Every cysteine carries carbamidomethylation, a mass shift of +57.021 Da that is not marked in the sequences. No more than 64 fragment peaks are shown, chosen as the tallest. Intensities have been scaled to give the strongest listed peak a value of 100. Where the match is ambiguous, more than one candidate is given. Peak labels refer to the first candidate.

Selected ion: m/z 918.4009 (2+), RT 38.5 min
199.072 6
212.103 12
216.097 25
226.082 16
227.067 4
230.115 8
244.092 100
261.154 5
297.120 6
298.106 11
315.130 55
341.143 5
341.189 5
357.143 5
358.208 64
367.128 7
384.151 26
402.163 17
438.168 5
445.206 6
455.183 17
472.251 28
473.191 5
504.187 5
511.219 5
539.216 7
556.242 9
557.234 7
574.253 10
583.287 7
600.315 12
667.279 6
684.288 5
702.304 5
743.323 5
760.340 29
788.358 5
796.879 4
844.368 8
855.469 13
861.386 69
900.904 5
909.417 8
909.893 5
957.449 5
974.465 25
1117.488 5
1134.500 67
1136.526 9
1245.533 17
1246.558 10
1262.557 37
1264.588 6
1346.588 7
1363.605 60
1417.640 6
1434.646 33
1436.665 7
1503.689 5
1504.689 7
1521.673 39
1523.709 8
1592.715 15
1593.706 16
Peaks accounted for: 212.103 is int NP; 216.097 is a2+; 226.082 is b2-H2O+; 227.067 is b2-NH3+; 230.115 is int TQ; 244.092 is b2+; 261.154 is y2+; 297.120 is b3-H2O+; 298.106 is b3-NH3+; 315.130 is b3+; 358.208 is y3+; 384.151 is b4-H2O+; 402.163 is b4+; 455.183 is b5-H2O+; 472.251 is y4+; 504.187 is int TCQN; 583.287 is y5-NH3+; 600.315 is y5+; 684.288 is b7-H2O+; 702.304 is b7+; 760.340 is y6+; 844.368 is y7-NH3+; 861.386 is y7+; 909.893 is prec-NH3++; 957.449 is y8-NH3+; 974.465 is y8+; 1134.500 is y9+; 1245.533 is y10-NH3+; 1262.557 is y10+; 1346.588 is y11-NH3+; 1363.605 is y11+; 1434.646 is y12+; 1521.673 is y13+; 1592.715 is y14+; 1593.706 is y14+ 13C
Best candidate: NEASATQCITCQNPNK - 99%
PTMs: only the fixed ones
Formula: C71H118N24O29S2
Theoretical neutral mass: 1834.7938 Da
Precursor error: -3.6 ppm
Backbone bonds with an ion: 13 of 15
Neutral mass: 1834.787 Da
Order not shown by the fragments: N1-E2, N15-K16

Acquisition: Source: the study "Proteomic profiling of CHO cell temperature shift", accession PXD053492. The sample was sourced from Cricetulus griseus. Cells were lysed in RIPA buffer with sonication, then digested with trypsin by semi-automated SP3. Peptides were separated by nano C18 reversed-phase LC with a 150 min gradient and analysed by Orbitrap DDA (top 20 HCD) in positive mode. enzyme=trypsin. Fragmentation by HCD; spectra measured on Orbitrap Eclipse.